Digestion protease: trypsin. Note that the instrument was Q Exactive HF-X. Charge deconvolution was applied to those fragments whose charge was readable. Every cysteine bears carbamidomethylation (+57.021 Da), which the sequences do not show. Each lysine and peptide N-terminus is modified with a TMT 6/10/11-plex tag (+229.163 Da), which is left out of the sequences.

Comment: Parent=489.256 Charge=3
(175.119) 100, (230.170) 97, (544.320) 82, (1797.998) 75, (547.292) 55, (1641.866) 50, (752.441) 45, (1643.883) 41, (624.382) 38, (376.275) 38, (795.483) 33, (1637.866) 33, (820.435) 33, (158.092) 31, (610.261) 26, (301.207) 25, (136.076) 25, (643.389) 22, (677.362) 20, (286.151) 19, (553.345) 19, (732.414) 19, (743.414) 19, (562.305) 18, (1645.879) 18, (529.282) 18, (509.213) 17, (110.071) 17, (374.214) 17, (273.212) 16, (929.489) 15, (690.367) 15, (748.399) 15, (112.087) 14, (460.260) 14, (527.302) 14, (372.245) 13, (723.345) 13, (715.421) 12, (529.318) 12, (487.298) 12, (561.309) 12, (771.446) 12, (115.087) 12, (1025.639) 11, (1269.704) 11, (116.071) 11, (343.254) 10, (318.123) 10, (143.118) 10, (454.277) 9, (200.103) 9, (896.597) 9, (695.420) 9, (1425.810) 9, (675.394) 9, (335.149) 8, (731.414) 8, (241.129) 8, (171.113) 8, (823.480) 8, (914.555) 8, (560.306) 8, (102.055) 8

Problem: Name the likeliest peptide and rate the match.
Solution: TESPVLTSSCR (firm)

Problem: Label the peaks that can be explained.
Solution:
| m/z | ion |
|---|---|
| 175.119 | y1+ |
| 230.170 | cleaved tag |
| 547.292 | b3+ |
| 158.092 | y1-NH3+ |
| 610.261 | y5+ |
| 743.414 | b5+ |
| 529.282 | b3-H2O+ |
| 509.213 | y4+ |
| 112.087 | immonium R-NH3 |
| 460.260 | b2+ |
| 723.345 | y6+ |
| 715.421 | a5+ |
| 318.123 | y2-NH3+ |
| 335.149 | y2+ |
| 102.055 | immonium E |

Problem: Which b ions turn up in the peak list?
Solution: b2, b3 and b5.

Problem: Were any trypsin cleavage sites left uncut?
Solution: Count: 0.